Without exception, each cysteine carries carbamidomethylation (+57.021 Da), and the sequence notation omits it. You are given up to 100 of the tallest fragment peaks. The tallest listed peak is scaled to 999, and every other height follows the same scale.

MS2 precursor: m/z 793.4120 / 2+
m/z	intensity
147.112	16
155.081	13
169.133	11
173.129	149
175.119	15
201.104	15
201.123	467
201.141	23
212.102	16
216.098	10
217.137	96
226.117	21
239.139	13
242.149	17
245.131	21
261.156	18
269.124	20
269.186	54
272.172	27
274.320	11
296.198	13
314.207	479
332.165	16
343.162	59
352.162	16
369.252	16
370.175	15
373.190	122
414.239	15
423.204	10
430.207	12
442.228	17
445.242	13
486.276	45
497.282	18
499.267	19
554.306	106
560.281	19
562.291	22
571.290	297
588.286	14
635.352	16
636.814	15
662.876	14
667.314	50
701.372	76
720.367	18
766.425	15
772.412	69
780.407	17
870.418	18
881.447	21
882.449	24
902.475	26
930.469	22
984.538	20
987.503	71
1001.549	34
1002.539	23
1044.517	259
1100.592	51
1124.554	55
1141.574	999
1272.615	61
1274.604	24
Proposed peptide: SILMPGGGTAFGPQPR
How sure: almost certain
PTMs: none; Theoretical neutral mass: 1584.8082 Da; Precursor mass error: +0.8 ppm; Intensity explained: 79%; Bond coverage: 12 of 15; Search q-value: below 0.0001; Protein match: Large ribosomal subunit protein uL4 (rplD, P61061); Position in protein: 80-95; Taxon: Bdellovibrio bacteriovorus; Precursor neutral mass: 1584.809 Da; Order not fixed by the main ion series: S1-I2, G8-T9, P13-Q14
Fragment assignments: 1141.57 y12, 314.21 b3, 201.12 b2, 571.29 y12 2+, 1044.52 y11, 173.13 a2, 554.31 y5, 217.14 internal LM-CO, 701.37 y6, 987.50 y10, 772.41 y7, 1272.62 y13, 1124.55 y12-NH3, 272.17 y2, 562.29 y12-H2O 2+, 930.47 y9, 226.12 internal PQ, 245.13 internal LM, 269.12 internal PGGG, 497.28 y4, 212.10 internal PGG, 370.18 internal PGGGT, 175.12 y1, 636.81 y13 2+, 155.08 internal PG, 445.24 b4, 296.20 b3-H2O, 430.21 internal FGPQ, 216.10 internal GGT

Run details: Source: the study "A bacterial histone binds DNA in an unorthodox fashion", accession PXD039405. Sample details: organism: Bdellovibrio bacteriovorus; material: cells; extract: whole cell extract; method: Q Exactive, HCD, 120 min gradient. For digestion, trypsin was used. Dissociation method: HCD.